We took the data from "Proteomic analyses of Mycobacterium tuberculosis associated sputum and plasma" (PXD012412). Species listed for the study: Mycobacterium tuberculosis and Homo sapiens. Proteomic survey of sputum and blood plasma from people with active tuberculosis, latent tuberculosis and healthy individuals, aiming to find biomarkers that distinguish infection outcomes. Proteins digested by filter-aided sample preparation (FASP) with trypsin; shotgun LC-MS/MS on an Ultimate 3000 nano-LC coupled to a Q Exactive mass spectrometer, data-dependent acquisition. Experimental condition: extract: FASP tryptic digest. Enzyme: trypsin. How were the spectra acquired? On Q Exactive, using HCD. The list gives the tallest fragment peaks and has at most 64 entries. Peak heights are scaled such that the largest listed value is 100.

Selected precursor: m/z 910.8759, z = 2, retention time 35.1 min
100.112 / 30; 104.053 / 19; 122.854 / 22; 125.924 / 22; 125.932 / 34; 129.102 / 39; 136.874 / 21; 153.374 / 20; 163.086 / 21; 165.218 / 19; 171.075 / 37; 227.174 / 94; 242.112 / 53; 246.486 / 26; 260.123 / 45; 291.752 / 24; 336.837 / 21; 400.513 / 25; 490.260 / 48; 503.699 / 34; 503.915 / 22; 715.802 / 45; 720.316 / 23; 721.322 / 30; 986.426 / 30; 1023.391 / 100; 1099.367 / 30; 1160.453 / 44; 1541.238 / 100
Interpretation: STAMAAQHGMDDDGTGQK (prob. 0.90)
Modifications: none; Formula: C70H113N23O30S2; Calculated monoisotopic mass: 1819.7465 Da; Precursor error: -5.1 ppm; Matched intensity: 48%; Bond coverage: 7 of 17; Termini: one end was not made by the enzyme; Order not shown by the fragments: S1-A3, A5-Q7, G9-M10, G14-K18
Annotation: y10 at 1023.39, b3-H2O at 242.11, y5 at 490.26, y14++ at 715.80, b3 at 260.12, y11 at 1160.45, y1-H2O at 129.10, b2-H2O at 171.08, y10-NH3++ at 503.70, b10 at 986.43, y7 at 720.32, M immonium at 104.05